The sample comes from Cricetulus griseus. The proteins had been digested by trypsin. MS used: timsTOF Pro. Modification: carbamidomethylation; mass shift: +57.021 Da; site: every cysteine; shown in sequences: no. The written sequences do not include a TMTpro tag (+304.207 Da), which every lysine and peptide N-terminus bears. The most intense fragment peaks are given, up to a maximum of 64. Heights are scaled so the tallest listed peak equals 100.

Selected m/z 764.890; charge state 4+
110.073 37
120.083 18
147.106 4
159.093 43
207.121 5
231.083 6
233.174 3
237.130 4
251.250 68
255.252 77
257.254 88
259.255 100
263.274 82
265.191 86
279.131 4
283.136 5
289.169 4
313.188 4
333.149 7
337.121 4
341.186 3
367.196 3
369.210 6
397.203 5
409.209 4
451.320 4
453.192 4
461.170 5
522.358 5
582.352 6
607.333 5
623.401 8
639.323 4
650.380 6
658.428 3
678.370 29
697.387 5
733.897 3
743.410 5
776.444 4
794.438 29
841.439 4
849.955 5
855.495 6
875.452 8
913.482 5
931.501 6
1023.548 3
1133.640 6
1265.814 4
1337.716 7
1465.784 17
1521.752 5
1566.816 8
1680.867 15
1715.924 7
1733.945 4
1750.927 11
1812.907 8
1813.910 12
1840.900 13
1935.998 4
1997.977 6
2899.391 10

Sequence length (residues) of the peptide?
20 residues in total.

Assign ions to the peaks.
[(110.073, "Imm-H"), (120.083, "Imm-F"), (159.093, "Imm-W"), (451.320, "y(1)"), (582.352, "y(2)"), (658.428, "b(3)-NH3"), (697.387, "y(3)"), (794.438, "y(4)"), (913.482, "y(5)-H2O"), (931.501, "y(5)"), (1133.640, "b(7)"), (1337.716, "b(9)"), (1465.784, "b(10)"), (1566.816, "b(11)"), (1680.867, "b(12)"), (1812.907, "a(13)"), (1813.910, "a(13)+i"), (1840.900, "b(13)")]

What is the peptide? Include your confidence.
1. TLRPETMFGQTNCWVHPDMK 99%

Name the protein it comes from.
Leucine--tRNA ligase, cytoplasmic (Lars1, A0A9J7JD54), residues 295 to 314 (shared; other genes: 2).